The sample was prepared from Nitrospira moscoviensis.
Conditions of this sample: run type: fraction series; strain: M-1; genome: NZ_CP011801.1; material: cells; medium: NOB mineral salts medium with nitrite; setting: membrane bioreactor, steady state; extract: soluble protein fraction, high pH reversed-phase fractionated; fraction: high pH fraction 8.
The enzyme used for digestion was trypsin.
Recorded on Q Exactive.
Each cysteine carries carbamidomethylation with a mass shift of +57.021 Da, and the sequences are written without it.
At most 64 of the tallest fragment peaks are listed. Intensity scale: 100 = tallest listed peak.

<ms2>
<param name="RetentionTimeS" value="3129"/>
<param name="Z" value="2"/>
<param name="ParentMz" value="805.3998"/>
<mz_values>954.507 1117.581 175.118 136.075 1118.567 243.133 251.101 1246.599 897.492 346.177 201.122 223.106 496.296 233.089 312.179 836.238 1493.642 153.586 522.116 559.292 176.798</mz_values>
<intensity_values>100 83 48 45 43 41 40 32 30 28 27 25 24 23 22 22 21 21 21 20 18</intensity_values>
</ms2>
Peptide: YSLEYGSNSLAIHR
Assignment confidence: 99%
Lower-ranked matches: none close
Modified residues: none
Elemental formula: C71H108N20O23
Share of listed intensity explained: 80%
Bond coverage: 8 of 13
Species: Nitrospira moscoviensis
Precursor neutral mass: 1608.785 Da
Order not shown by the fragments: Y1-S2, S7-L10, A11-I12
Explained peaks: 136.075 [imm Y], 175.118 [y_1], 201.122 [internal SL], 223.106 [a_2], 233.089 [b_2-18], 243.133 [internal LE], 251.101 [b_2], 312.179 [y_2], 346.177 [b_3-18], 496.296 [y_4], 559.292 [y_10^2+], 897.492 [y_8], 954.507 [y_9], 1117.581 [y_10], 1246.599 [y_11]